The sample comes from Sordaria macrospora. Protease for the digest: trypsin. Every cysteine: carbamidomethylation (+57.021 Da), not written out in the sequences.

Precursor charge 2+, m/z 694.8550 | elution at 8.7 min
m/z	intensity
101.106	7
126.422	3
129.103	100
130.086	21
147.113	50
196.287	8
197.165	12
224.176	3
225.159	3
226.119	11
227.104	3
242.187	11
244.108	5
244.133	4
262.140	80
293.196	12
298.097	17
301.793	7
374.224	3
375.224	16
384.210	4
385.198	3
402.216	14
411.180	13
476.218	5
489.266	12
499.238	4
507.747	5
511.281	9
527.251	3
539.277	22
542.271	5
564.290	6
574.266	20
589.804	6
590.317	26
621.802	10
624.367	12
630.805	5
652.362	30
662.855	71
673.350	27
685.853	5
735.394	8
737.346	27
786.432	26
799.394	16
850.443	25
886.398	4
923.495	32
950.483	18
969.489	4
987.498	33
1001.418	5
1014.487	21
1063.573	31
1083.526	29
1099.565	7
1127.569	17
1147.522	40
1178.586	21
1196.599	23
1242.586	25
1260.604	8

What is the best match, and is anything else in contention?
KLCHLM[Oxidation]TNIDK (99%)

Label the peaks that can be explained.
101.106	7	a1
126.422	3	?
129.103	100	y1-H2O
130.086	21	y1-NH3
147.113	50	y1
196.287	8	?
197.165	12	?
224.176	3	b2-H2O
225.159	3	b2-NH3
226.119	11	?
227.104	3	?
242.187	11	b2
244.108	5	?
244.133	4	y2-H2O
262.140	80	y2
293.196	12	?
298.097	17	int(CH)
301.793	7	?
374.224	3	a3
375.224	16	y3
384.210	4	b3-H2O
385.198	3	?
402.216	14	b3
411.180	13	int(LCH)
476.218	5	int(LM[Oxidation]TN)
489.266	12	y4
499.238	4	b8-NH3^2
507.747	5	b8^2
511.281	9	a4
527.251	3	?
539.277	22	b4
542.271	5	?
564.290	6	b9^2
574.266	20	y9^2
589.804	6	?
590.317	26	y5
621.802	10	b10^2
624.367	12	a5
630.805	5	y10^2
652.362	30	b5
662.855	71	prec-CH4SO^2
673.350	27	y6-CH4SO
685.853	5	prec-H2O^2
735.394	8	b6-CH4SO
737.346	27	y6
786.432	26	y7-CH4SO
799.394	16	b6
850.443	25	y7
886.398	4	?
923.495	32	y8-CH4SO
950.483	18	b8-CH4SO
969.489	4	y8-H2O
987.498	33	y8
1001.418	5	?
1014.487	21	b8
1063.573	31	b9-CH4SO
1083.526	29	y9-CH4SO
1099.565	7	?
1127.569	17	b9
1147.522	40	y9
1178.586	21	?
1196.599	23	?
1242.586	25	b10
1260.604	8	y10

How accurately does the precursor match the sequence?
The error is +0.2 ppm, given a calculated m/z of 694.8549.

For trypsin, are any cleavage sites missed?
Yes, 1: after K1.

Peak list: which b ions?
b2, b3, b4, b5, b6, b8, b9 and b10.